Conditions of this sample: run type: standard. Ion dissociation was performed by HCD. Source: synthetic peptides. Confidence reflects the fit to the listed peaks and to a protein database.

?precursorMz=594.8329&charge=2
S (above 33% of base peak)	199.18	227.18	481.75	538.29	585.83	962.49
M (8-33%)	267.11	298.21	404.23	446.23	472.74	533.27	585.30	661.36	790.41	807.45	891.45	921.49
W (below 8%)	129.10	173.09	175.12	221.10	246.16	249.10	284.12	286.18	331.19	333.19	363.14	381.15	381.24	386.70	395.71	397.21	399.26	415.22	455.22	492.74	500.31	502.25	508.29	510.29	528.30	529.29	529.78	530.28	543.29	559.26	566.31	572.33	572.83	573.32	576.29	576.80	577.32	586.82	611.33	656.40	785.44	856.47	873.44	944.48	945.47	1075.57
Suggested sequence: LLATEKEASAR
Reliability: near certain
Other possibilities: n/a
Modified residues: none
Elemental formula: C50H89N15O18
Calculated mass: 1187.6510 Da
Precursor error: +0.2 ppm
Residues the ladder does not order: none
Fragment assignments:
mz,ion
173.09,AT internal
175.12,y1+
199.18,a2+
227.18,b2+
246.16,y2+
286.18,LAT internal
298.21,b3+
331.19,y6++
333.19,y3+
386.70,y7-H2O++
395.71,y7++
399.26,b4+
404.23,y4+
415.22,LATE internal
446.23,y8++
472.74,y9-H2O++
481.75,y9++
500.31,a5+
510.29,b5-H2O+
528.30,b5+
533.27,y5+
538.29,y10++
585.83,precursor-H2O++
656.40,b6+
661.36,y6+
785.44,b7+
790.41,y7+
856.47,b8+
873.44,y8-H2O+
891.45,y8+
944.48,y9-H2O+
945.47,y9-NH3+
962.49,y9+
1075.57,y10+